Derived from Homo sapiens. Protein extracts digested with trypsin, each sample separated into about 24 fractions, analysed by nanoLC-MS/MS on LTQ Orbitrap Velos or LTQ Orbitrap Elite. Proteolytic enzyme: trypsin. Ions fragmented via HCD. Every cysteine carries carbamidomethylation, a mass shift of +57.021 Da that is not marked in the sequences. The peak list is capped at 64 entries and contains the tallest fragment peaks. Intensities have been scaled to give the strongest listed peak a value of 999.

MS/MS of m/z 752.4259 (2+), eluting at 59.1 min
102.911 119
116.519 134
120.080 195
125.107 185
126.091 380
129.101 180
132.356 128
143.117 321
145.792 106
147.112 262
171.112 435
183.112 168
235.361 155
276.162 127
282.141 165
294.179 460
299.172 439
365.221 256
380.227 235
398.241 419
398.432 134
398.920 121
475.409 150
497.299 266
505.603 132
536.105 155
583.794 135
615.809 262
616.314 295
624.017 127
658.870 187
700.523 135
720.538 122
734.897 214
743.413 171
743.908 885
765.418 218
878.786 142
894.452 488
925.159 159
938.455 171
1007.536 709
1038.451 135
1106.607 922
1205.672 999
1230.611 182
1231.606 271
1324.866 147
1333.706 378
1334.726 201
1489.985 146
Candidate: (ac)-KQVVLEEGTIAFK (confidence 0.98)
Intensity explained: 60%
Backbone bonds with an ion: 9 of 12
Protein match: Platelet glycoprotein 4 (CD36, P16671)
Residues: 40-52
Neutral mass: 1502.837 Da
Assigned peaks: 120.08 (immonium F) | 129.10 (y1-H2O) | 143.12 (a1) | 147.11 (y1) | 171.11 (b1) | 282.14 (b2-NH3) | 294.18 (y2) | 299.17 (b2) | 365.22 (y3) | 380.23 (b3-H2O) | 398.24 (b3) | 497.30 (b4) | 658.87 (y12-NH3++) | 743.41 (parent-H2O++) | 743.91 (parent-NH3++) | 765.42 (y7) | 894.45 (y8) | 1007.54 (y9) | 1106.61 (y10) | 1205.67 (y11)